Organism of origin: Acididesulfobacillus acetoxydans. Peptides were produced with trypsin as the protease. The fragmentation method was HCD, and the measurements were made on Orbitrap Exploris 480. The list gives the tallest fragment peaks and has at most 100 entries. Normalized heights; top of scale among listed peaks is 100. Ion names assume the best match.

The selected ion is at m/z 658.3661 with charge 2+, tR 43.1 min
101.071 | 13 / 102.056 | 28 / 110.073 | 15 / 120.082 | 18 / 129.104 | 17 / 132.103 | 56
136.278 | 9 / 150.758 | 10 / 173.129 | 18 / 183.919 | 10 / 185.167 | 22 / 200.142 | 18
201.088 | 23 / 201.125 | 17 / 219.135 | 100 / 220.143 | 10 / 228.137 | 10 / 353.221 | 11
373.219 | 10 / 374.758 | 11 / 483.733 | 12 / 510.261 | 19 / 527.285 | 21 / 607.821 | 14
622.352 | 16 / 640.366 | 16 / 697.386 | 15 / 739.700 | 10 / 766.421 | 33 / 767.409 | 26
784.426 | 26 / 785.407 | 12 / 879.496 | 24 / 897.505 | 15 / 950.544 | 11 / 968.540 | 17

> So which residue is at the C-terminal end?
Residue: leucine or isoleucine (L/I).

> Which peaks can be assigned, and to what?
y1 = 132.103 | y2 = 219.135 | b2 = 228.137 | b5 = 527.285 | b6 = 640.366 | b7 = 697.386 | b8 = 784.426 | b9 = 897.505 | b10 = 968.540 | y2-H2O = 201.125 | b5-NH3 = 510.261 | b6-H2O = 622.352 | b8-H2O = 766.421 | b9-H2O = 879.496 | b10-H2O = 950.544 | a1 = 101.071 | a2 = 200.142 | internal-AE = 201.088 | imm. E = 102.056

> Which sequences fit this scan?
QVGLELGSLAESL
Match confidence: 0.99